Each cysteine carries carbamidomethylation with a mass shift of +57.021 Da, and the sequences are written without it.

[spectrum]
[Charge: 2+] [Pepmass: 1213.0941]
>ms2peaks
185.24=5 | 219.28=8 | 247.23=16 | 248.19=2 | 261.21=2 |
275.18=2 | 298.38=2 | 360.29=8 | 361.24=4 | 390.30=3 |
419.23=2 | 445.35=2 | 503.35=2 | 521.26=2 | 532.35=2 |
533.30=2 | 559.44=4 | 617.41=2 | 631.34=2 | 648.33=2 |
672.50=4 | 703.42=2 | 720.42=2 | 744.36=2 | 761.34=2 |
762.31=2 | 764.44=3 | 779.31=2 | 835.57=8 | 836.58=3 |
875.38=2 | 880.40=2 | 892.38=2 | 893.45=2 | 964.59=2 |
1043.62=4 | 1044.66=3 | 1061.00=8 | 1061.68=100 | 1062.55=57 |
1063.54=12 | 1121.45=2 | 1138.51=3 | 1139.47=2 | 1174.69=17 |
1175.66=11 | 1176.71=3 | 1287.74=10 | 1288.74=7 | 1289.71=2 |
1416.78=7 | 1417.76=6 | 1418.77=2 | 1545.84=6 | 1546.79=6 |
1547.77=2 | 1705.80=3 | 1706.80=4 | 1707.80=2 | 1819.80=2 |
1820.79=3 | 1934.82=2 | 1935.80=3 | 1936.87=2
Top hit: VFIMDNCEELIPEYLNFIR(+10)
Est. probability: 0.99
PTMs: a heavy SILAC label on R19
Mass error: +0.1 ppm
Bond coverage: 15 of 18
Precursor neutral mass: 2424.174 Da
Residues the ladder does not order: V1-F2, M4-N6
Assigned peaks:
y1	185.24
a2	219.28
b2	247.23
y2	298.38
b3	360.29
y3	445.35
y4	559.44
y5	672.50
b6-NH3	703.42
b6	720.42
y12-H2O++	764.44
y6	835.57
y6 iso1	836.58
b7	880.40
y7	964.59
y8-H2O	1043.62
y8	1061.68
y8 iso1	1062.55
b9-NH3	1121.45
b9	1138.51
b9 iso1	1139.47
y9	1174.69
y9 iso1	1175.66
y10	1287.74
y10 iso1	1288.74
y11	1416.78
y11 iso1	1417.76
y12	1545.84
y12 iso1	1546.79
y13	1705.80
y13 iso1	1706.80

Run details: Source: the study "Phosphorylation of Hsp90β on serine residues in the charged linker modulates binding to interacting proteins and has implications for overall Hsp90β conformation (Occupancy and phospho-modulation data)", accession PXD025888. Sample species: Homo sapiens. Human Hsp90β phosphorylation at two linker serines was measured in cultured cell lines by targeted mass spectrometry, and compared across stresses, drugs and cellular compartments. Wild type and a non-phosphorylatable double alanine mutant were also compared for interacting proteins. Tandem mass spectra were obtained on Orbitrap Fusion. The fragment scans are low resolution (about ±0.5 m/z).